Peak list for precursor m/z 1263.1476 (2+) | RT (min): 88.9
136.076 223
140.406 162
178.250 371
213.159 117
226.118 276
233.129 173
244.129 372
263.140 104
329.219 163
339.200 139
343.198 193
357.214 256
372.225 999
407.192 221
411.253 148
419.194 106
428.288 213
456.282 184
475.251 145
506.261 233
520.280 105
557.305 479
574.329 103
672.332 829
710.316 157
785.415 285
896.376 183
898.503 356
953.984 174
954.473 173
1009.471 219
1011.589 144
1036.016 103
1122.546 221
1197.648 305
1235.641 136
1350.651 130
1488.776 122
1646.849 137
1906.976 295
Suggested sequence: VLSGVYPYGTYQGEILIN[Deamidated]GQPQK
Posterior probability: 99%
Competing matches: none
Modified residues: deamidation on N18
Theoretical neutral mass: 2524.2850 Da
Mass error: -1.7 ppm
Matched intensity: 70%
Backbone bonds with an ion: 13 of 22
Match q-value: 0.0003
Organism: Moorella thermoacetica
Order not shown by the fragments: V1-L2, S3-G4, P7-Y8, G9-T10, Y11-Q12, G13-E14, G19-Q20, P21-K23
Interpreted peaks:
136.076 → immonium Y
213.159 → b2
226.118 → internal-QP
244.129 → internal-SGV
263.140 → internal-VY
329.219 → a4
339.200 → b4-H2O
357.214 → b4
372.225 → y3
407.192 → internal-SGVY
419.194 → internal-PYGT
428.288 → a5
456.282 → b5
557.305 → y5
672.332 → y6
710.316 → internal-PYGTYQ
785.415 → y7
898.503 → y8
953.984 → y17²⁺
1011.589 → y9
1197.648 → y11
1488.776 → y13
1646.849 → y15
1906.976 → y17

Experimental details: This sample is of Moorella thermoacetica ATCC 39073 origin. The proteins underwent trypsin digestion. Measured on Orbitrap Fusion Lumos (HCD).